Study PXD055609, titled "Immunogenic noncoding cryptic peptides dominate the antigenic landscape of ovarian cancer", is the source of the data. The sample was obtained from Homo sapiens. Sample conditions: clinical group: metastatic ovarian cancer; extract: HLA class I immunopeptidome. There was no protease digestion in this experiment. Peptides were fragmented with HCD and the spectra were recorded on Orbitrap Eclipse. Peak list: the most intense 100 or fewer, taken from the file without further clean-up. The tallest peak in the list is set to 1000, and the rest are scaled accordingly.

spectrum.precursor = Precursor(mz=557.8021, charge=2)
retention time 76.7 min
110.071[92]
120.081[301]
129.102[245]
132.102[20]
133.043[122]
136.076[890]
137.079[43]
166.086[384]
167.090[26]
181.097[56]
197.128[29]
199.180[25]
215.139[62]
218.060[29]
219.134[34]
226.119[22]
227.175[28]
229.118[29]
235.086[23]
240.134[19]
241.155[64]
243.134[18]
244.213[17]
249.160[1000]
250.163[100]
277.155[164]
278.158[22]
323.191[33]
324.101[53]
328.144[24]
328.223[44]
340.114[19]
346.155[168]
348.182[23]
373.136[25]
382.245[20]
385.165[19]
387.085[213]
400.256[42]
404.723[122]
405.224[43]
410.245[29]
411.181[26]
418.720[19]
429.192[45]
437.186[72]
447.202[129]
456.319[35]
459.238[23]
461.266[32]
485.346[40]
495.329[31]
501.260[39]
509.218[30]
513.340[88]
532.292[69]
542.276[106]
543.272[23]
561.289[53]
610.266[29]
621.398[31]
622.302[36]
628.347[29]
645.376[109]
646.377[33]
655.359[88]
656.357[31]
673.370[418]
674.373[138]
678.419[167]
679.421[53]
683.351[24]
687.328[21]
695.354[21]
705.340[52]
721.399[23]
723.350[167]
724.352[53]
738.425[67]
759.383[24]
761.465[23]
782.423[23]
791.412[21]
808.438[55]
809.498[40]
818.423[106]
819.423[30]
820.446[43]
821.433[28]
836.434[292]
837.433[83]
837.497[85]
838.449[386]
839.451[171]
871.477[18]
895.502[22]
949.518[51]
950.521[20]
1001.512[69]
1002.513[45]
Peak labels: 166.086 y1 +F, 621.398 y5, 678.419 y6 +G, 437.186 b4, 622.302 b6 +GK, 723.350 b7 +T, 836.434 b8 +L, 418.720 b8++, 949.518 b9 +L, 705.340 b7-H2O, 818.423 b8-H2O, 695.354 a7, 808.438 a8, 324.101 int. YCG, 328.223 int. TLL, 400.256 int. GKTL, 456.319 int. KTLL, 120.081 imm. F, 136.076 imm. Y, 137.079 imm. Y iso1, 167.090 y1 iso1, 679.421 y6 iso1, 724.352 b7 iso1, 819.423 b8-H2O iso1, 837.433 b8 iso1, 950.521 b9 iso1
Match: GLYCGKTLLF - fair or LGYCGKTLLF - speculative
Two adjacent residues could be the other way round.
Neutral mass: 1113.590 Da